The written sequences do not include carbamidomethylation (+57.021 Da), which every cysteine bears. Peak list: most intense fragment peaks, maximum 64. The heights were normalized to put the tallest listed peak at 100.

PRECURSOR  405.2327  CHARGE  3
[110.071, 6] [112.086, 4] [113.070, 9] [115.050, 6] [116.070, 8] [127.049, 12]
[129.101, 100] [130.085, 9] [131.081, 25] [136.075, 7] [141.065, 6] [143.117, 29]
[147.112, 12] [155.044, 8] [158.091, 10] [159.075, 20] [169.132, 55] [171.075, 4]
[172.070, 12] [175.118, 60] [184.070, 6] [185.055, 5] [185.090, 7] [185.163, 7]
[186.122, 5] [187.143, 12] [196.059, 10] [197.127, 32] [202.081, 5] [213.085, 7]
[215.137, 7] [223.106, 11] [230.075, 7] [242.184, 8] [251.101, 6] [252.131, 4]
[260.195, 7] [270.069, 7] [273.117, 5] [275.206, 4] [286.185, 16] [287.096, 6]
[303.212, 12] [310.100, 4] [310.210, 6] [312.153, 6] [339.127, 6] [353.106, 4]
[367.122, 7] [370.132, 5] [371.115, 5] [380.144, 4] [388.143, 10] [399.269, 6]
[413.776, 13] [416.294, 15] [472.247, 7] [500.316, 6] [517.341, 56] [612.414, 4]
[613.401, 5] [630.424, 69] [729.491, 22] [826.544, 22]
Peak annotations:
y1 +R: 175.12
y2 +K: 303.21
y3 +L: 416.29
y4 +T: 517.34
y5 +I: 630.42
y6 +V: 729.49
y7 +P: 826.54
y7++: 413.78
b2 +TG: 159.08
b3 +N: 273.12
b4 +D: 388.14
y1-NH3: 158.09
y2-NH3: 286.19
y3-NH3: 399.27
y4-NH3: 500.32
y5-H2O: 612.41
y5-NH3: 613.40
b2-H2O: 141.07
b4-H2O: 370.13
b4-NH3: 371.12
a2: 131.08
internal PV-CO: 169.13
internal GN: 172.07
internal DP-CO: 185.09
internal IT-CO: 187.14
internal PV: 197.13
internal ND-CO: 202.08
internal DP: 213.09
internal IT: 215.14
internal ND: 230.08
internal LK: 242.18
internal GND: 287.10
internal PVI: 310.21
internal DPV: 312.15
imm(R-NH3): 112.09
Suggested sequence: TGNDPVITLKR, secure
Mods: none
Calculated monoisotopic mass: 1212.6826 Da
Error: -5.2 ppm
Share of listed intensity explained: 64%
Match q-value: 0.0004
Organism: Streptomyces coelicolor

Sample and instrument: Organism of origin: Streptomyces coelicolor A3(2). Experimental condition: strain: A3(2); material: 70S ribosome fraction; genotype: wblC deletion mutant; treatment: tetracycline; dose: 0.25 µg/ml; time: 2 h. enzyme=trypsin. Acquisition: HCD on Q Exactive.